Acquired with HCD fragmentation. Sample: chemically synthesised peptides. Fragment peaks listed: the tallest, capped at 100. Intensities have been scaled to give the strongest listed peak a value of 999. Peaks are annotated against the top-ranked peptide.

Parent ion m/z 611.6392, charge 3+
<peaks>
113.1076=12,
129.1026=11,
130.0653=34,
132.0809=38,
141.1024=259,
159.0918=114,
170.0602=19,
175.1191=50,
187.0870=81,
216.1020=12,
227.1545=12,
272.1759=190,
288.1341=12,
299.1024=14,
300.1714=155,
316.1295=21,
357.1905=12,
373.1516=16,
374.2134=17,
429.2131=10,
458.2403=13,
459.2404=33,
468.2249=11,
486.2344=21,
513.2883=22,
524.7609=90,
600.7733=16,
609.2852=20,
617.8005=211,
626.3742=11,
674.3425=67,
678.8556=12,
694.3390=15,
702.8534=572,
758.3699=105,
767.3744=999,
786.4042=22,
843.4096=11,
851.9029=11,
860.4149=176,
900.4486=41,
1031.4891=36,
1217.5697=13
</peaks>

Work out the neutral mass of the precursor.
1831.896 Da, where the mass equals 3 times (m/z − 1.00728).

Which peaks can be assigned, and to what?
y1 +R = 175.12, y3 +QA = 374.21, y7++ = 459.24, y8++ +M = 524.76, y9++ +W = 617.80, y10++ +L = 674.34, y11++ +G = 702.85, y12++ +E = 767.37, y13++ +W = 860.41, b2 +LW = 300.17, b3 +E = 429.21, b4 +G = 486.23, y3-NH3 = 357.19, y4-NH3 = 513.29, y5-NH3 = 626.37, y6-NH3 = 786.40, y7-NH3 = 900.45, y8-NH3 = 1031.49, y9-NH3 = 1217.57, y9-NH3++ = 609.29, y11-NH3++ = 694.34, y12-H2O++ = 758.37, y13-NH3++ = 851.90, b4-H2O = 468.22, a2 = 272.18, a4 = 458.24, internal WE-CO = 288.13, internal WE = 316.13, internal WEG = 373.15, imm. W = 159.09

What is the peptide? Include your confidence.
LWEGLWMNC[Carbamidomethyl]IRQAR
P(correct): 99%